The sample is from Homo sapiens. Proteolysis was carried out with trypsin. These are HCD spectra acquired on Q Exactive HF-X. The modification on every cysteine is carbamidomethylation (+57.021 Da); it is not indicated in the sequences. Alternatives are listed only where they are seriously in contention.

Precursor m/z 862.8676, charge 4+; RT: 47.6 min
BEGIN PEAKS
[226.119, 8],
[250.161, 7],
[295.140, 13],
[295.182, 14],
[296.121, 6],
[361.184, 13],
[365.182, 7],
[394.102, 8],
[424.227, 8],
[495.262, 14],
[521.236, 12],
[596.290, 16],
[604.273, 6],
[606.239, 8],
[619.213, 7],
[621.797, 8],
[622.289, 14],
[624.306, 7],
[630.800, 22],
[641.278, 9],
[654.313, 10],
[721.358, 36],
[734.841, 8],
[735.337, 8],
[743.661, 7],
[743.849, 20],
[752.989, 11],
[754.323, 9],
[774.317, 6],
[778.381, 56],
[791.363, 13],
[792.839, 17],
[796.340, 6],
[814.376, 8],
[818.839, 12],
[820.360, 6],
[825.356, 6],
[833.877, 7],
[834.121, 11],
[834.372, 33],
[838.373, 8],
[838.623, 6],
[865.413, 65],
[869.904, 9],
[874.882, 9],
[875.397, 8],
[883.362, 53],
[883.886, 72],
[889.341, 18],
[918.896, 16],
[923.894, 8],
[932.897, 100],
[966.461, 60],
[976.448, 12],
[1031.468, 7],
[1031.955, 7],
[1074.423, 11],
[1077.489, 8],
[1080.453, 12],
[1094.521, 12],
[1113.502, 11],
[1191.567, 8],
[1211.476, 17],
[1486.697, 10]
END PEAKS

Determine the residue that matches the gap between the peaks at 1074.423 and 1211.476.
The gap amounts to 137.053; the matching residue is histidine (H) at residue mass 137.059.

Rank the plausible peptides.
R[Label:13C(6)]SS[Phospho]EEVDGQHPAQEEVPES[Phospho]PQTSGPEAENR[Label:13C(6)] - 85% or R[Label:13C(6)]S[Phospho]SEEVDGQHPAQEEVPES[Phospho]PQTSGPEAENR[Label:13C(6)] - 10%
Localization is not certain.

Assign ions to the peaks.
| m/z | ion |
|---|---|
| 932.897 | b16^2 |
| 865.413 | y8 |
| 966.461 | y9 |
| 778.381 | y7 |
| 883.362 | b15^2 |
| 721.358 | y6 |
| 834.372 | b15-98^2 |
| 630.800 | y12-98^2 |
| 743.849 | y14-98^2 |
| 889.341 | b7 |
| 1211.476 | b10 |
| 792.839 | y14^2 |
| 596.290 | y11^2 |
| 295.182 | y2 |
| 495.262 | y4 |
| 791.363 | b7-98 |
| 361.184 | y6^2 |
| 1080.453 | b19-98^2 |
| 1094.521 | y10 |
| 976.448 | b9-98 |
| 818.839 | b14^2 |
| 1113.502 | b10-98 |
| 1074.423 | b9 |
| 654.313 | internal-PAQEEV |
| 1486.697 | y14-98 |
| 754.323 | b13^2 |
| 1191.567 | y11 |
| 606.239 | b10^2 |
| 838.373 | precursor-98^4 |
| 424.227 | y3 |
| 394.102 | internal-PES[Phospho] |
| 1077.489 | y10-17 |
| 226.119 | internal-PQ |
| 923.894 | b16-18^2 |
| 619.213 | internal-PES[Phospho]PQ |
| 624.306 | y5 |
| 250.161 | b2 |
| 774.317 | b6 |
| 838.623 | precursor-98^4 iso1 |

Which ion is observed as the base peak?
m/z 932.897 is due to b16^2, that is, the first 16 residues (RSSEEVDGQHPAQEEV), charge 2+.

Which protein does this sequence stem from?
CapZ-interacting protein (RCSD1, Q6JBY9), residues 266 to 295.